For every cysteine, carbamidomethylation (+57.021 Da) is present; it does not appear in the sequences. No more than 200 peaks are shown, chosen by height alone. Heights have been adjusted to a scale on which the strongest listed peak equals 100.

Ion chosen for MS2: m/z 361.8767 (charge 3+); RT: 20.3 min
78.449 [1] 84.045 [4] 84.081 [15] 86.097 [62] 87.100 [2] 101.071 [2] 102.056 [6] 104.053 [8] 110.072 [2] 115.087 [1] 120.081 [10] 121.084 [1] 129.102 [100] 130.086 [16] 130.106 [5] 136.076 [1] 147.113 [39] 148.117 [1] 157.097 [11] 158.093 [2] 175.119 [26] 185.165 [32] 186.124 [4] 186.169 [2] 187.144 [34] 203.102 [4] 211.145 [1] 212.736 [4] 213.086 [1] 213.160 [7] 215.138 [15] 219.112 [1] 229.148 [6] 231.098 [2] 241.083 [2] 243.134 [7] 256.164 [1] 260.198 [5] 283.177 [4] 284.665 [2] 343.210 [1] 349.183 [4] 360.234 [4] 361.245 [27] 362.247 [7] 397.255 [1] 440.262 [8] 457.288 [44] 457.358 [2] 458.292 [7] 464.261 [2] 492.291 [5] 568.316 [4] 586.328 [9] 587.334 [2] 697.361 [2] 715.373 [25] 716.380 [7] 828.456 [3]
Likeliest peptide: GVVIEEPGKR
Est. probability: 0.99
Modified residues: none
Elemental formula: C47H82N14O15
Calculated mass: 1082.6084 Da
Backbone bonds with an ion: 7 of 9
Measured neutral mass: 1082.608 Da
Order taken from the database: G1-V2, G8-K9
Fragment matches: [(175.12, "y1+"), (360.23, "y3+"), (457.29, "y4+"), (229.15, "y4++"), (586.33, "y5+"), (715.37, "y6+"), (828.46, "y7+"), (464.26, "y8++"), (157.10, "b2+"), (256.16, "b3+"), (158.09, "y1-NH3+"), (343.21, "y3-NH3+"), (440.26, "y4-NH3+"), (568.32, "y5-H2O+"), (284.67, "y5-H2O++"), (697.36, "y6-H2O+"), (349.18, "y6-H2O++"), (129.10, "a2+"), (185.17, "int VI-CO"), (186.12, "int GK"), (213.16, "int VI"), (215.14, "int IE-CO"), (243.13, "int IE"), (283.18, "int PGK"), (84.05, "imm. E-H2O"), (84.08, "imm. K-NH3"), (86.10, "imm. L/I"), (102.06, "imm. E"), (87.10, "imm. L/I 13C"), (130.11, "a2+ 13C"), (186.17, "int VI-CO 13C"), (458.29, "y4+ 13C"), (587.33, "y5+ 13C"), (716.38, "y6+ 13C")]

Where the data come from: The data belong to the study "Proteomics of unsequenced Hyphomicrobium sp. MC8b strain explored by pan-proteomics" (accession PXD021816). Organism(s): Hyphomicrobium sp. MC8b. The sample: strain: MC8b; material: cells; medium: mineral minimal medium; time: exponential phase; genome: PRJEB40967. Protease: trypsin. Instrument | Q Exactive HF.